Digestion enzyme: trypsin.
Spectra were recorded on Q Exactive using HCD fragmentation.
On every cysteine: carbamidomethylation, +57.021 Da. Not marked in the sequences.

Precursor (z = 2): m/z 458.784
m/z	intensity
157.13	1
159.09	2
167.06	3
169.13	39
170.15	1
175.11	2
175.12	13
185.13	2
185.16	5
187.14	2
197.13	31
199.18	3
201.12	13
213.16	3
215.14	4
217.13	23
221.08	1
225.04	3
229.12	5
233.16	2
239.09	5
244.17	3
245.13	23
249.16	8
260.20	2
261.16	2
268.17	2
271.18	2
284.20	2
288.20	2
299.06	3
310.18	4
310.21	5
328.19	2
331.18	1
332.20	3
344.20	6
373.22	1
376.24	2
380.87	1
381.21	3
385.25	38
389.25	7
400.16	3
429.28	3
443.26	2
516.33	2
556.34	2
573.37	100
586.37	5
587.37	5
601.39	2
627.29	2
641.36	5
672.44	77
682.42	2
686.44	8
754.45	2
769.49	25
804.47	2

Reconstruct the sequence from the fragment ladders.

A precursor at m/z 458.784 with charge 2+ means a neutral mass of 915.553 Da.

From the C-terminus, the y series, with water plus one proton (19.018) as its origin:
y1 175.12: +156.10 = R
y2 288.20: +113.08 = L/I
y3 389.25: +101.05 = T
y5 573.37: +184.12 = a gap that fits A + L/I (order open)
y6 672.44: +99.07 = V
y7 769.49: +97.05 = P
Subtracting the last y ion from MH+: 147.07 = F

b series read N-terminus first; origin at a proton (1.007):
b2 245.13: +244.12 = a gap that fits F + P, or L/I + M (order open)
b3 344.20: +99.07 = V

Result: FPV[184.12]TLR, incomplete where a mass is shown. L is written for L/I.

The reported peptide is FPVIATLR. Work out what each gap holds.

Gap 184.12 -> IA (184.121)
Total: 915.554 Da calculated, 915.553 Da from the precursor.

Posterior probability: 0.99
Identified fragments:
157.13	internal-IA-CO
169.13	internal-PV-CO
175.12	y1
185.13	internal-IA
185.16	internal-VI-CO
187.14	internal-TL-CO
197.13	internal-PV
213.16	internal-VI
215.14	internal-TL
217.13	a2
245.13	b2
271.18	y2-NH3
284.20	internal-VIA
288.20	y2
310.21	internal-PVI
344.20	b3
376.24	y7-H2O(2+)
385.25	y7(2+)
389.25	y3
443.26	y4-NH3
556.34	y5-NH3
573.37	y5
672.44	y6
769.49	y7